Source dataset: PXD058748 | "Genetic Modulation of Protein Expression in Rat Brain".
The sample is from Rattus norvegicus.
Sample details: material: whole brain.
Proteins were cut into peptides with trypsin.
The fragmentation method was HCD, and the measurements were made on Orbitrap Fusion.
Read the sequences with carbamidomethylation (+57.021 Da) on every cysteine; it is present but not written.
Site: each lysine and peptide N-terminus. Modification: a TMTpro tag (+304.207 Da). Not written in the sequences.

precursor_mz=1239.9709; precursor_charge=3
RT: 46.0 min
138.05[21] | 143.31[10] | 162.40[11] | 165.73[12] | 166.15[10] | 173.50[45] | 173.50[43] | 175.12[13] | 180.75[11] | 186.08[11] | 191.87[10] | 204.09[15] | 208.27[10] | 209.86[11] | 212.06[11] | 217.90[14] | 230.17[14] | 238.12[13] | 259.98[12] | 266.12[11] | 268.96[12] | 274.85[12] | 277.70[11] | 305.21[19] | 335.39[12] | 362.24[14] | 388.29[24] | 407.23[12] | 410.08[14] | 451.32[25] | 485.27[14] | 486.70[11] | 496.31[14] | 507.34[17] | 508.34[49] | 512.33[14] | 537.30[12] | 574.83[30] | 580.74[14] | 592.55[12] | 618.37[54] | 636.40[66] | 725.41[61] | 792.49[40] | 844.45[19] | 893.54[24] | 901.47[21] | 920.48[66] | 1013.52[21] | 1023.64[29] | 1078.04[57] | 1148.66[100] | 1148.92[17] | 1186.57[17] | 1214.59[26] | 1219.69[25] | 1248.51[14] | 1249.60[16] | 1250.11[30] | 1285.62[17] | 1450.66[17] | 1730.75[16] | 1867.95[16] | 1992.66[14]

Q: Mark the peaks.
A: 451.32: y1 +K; 508.34: y2 +G; 636.40: y3 +Q; 792.49: y5 +GV; 893.54: y6 +T; 1148.66: y9 +PGT; 574.83: y9++; 1219.69: y10 +A; 362.24: b1 +G; 1023.64: b4 +TQK; 512.33: b4++; 618.37: b6++ +PD; 725.41: b8++ +VD; 920.48: b12++; 1013.52: b13++ +W; 1078.04: b14++ +E; 1214.59: b17++ +SEG; 1250.11: b18++ +A; 1285.62: b19++ +A; 305.21: intact tag

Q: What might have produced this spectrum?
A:
  GTQKPDVDSSSEWESEGAAPGTTGVQGK - 0.99

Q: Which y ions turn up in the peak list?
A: y1, y2, y3, y5, y6, y9 and y10.